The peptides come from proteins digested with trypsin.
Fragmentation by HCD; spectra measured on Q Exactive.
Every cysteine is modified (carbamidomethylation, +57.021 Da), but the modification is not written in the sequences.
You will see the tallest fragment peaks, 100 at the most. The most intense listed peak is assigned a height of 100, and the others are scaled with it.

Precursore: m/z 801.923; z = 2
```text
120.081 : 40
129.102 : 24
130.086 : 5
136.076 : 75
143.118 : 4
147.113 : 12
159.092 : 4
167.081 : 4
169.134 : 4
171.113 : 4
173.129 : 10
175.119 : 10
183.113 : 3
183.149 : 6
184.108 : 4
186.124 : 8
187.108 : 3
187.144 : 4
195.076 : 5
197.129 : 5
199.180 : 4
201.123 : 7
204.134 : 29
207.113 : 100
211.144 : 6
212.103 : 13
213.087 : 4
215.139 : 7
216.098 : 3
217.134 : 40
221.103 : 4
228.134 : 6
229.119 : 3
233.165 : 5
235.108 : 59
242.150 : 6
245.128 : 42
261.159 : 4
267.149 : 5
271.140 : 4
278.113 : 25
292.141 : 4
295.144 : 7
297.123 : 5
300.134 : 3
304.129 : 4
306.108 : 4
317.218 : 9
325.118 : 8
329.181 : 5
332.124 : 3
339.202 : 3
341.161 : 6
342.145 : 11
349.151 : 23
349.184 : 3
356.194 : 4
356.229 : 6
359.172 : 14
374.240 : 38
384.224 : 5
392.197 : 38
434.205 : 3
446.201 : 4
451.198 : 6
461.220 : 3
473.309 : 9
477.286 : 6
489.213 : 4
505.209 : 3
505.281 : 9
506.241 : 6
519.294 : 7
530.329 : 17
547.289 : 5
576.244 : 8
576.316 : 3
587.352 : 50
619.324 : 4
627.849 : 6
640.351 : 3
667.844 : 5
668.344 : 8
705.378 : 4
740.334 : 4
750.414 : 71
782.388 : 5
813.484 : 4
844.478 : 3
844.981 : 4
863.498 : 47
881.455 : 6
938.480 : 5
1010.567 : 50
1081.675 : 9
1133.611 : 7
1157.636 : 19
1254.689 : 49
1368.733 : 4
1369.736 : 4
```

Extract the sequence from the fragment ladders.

The neutral mass calculated from the precursor m/z 801.923 and charge 2+ is 1601.831 Da.

y ladder as read from the C-terminus, with water plus a proton (19.018) as the base:
y1 147.113: +128.095 = K
y2 204.134: +57.021 = G
y3 317.218: +113.084 = L/I
y4 374.240: +57.022 = G
y5 473.309: +99.069 = V
y6 530.329: +57.020 = G
y7 587.352: +57.023 = G
y8 750.414: +163.062 = Y
y9 863.498: +113.084 = L/I
y10 1010.567: +147.069 = F
y11 1157.636: +147.069 = F
y12 1254.689: +97.053 = P
y13 1368.733: +114.044 = N
Step from the last y ion to MH+: 234.11 = maybe A + Y, or F + S, or H + P; order not shown

b ladder, starting at 1.007 for a proton, read from the N-terminus:
b2 235.108: +234.101 = maybe A + Y, or F + S, or H + P; order not shown
b3 349.151: +114.043 = N
b4 446.201: +97.050 = P
b6 740.334: +294.133 = a mass that would fit F + F

Combined: <234.101>NPFFLYGGVGLGK. These steps give only the mass of each gap. Leu and Ile weigh the same, so both are written L.

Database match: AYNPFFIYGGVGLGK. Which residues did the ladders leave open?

AY accounts for the 234.101 gap (calc. 234.100).
The whole peptide comes to 1601.824 Da, against 1601.831 measured.

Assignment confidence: secure, 99%
Fragment matches: 147.11 [y1] | 204.13 [y2] | 317.22 [y3] | 374.24 [y4] | 473.31 [y5] | 530.33 [y6] | 587.35 [y7] | 750.41 [y8] | 863.50 [y9] | 1010.57 [y10] | 1157.64 [y11] | 1254.69 [y12] | 627.85 [y12^2+] | 1368.73 [y13] | 235.11 [b2] | 349.15 [b3] | 446.20 [b4] | 740.33 [b6] | 129.10 [y1-18] | 130.09 [y1-17] | 186.12 [y2-18] | 187.11 [y2-17] | 356.23 [y4-18] | 332.12 [b3-17] | 576.24 [b5-17] | 207.11 [a2] | 143.12 [internal-GL-28] | 171.11 [internal-GL] | 184.11 [internal-NP-28] | 212.10 [internal-NP] | 217.13 [internal-PF-28] | 228.13 [internal-GLG] | 233.17 [internal-FI-28] | 245.13 [internal-PF] | 261.16 [internal-FI] | 267.15 [internal-FF-28] | 271.14 [internal-GGVG] | 278.11 [internal-YN] | 295.14 [internal-FF] | 359.17 [internal-NPF] | 392.20 [internal-PFF] | 505.28 [internal-PFFI] | 506.24 [internal-NPFF] | 668.34 [internal-PFFIY] | 120.08 [imm F] | 136.08 [imm Y] | 1369.74 [y13 13C]